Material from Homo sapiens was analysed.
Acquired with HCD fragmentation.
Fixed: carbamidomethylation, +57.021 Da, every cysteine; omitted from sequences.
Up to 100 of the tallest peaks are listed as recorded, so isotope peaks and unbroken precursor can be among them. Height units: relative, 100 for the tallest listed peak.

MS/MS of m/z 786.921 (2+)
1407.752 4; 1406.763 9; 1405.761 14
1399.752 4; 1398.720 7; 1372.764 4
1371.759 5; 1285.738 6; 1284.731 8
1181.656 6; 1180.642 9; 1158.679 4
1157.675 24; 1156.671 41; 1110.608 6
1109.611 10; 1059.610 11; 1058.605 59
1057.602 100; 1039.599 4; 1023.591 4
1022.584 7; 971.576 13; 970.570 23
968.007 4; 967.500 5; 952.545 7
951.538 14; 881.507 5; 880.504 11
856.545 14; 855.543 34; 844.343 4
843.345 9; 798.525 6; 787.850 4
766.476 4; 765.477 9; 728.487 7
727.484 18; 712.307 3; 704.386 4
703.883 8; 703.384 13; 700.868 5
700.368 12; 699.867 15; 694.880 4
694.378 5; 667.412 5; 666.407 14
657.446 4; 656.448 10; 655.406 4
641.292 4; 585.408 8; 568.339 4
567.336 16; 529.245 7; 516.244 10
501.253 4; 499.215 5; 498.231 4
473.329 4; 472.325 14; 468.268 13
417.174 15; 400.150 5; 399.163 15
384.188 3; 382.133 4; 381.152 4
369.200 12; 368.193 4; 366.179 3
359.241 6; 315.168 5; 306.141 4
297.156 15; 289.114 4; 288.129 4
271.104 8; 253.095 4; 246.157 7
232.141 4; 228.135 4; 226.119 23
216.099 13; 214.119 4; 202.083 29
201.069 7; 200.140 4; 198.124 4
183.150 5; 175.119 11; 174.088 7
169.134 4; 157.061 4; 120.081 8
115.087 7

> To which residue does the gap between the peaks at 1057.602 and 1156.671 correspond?
Between the peaks lies a gap of 99.069, matching valine (V), for which the residue mass is 99.068.

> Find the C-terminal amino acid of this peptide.
R = arginine.

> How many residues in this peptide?
16 residues.

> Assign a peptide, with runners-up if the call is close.
NSSQVSDGAAAILLAR [0.99]

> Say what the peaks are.
* 174.09 = a2
* 175.12 = y1
* 200.14 = internal-QV-CO
* 202.08 = b2
* 214.12 = internal-AAA
* 216.10 = internal-SQ
* 228.14 = internal-QV
* 246.16 = y2
* 271.10 = b3-H2O
* 289.11 = b3
* 297.16 = internal-SQV-H2O
* 315.17 = internal-SQV
* 359.24 = y3
* 399.16 = b4-H2O
* 400.15 = b4-NH3
* 417.17 = b4
* 472.33 = y4
* 473.33 = y4 isotope
* 498.23 = b5-H2O
* 499.22 = b5-NH3
* 516.24 = b5
* 585.41 = y5
* 656.45 = y6
* 657.45 = y6 isotope
* 727.48 = y7
* 728.49 = y7 isotope
* 798.53 = y8
* 855.54 = y9
* 856.55 = y9 isotope
* 970.57 = y10
* 971.58 = y10 isotope
* 1039.60 = y11-H2O
* 1057.60 = y11
* 1058.61 = y11 isotope
* 1059.61 = y11 2nd isotope
* 1156.67 = y12
* 1157.68 = y12 isotope
* 1158.68 = y12 2nd isotope
* 1284.73 = y13
* 1285.74 = y13 isotope
* 1371.76 = y14
* 1372.76 = y14 isotope
* 1398.72 = b15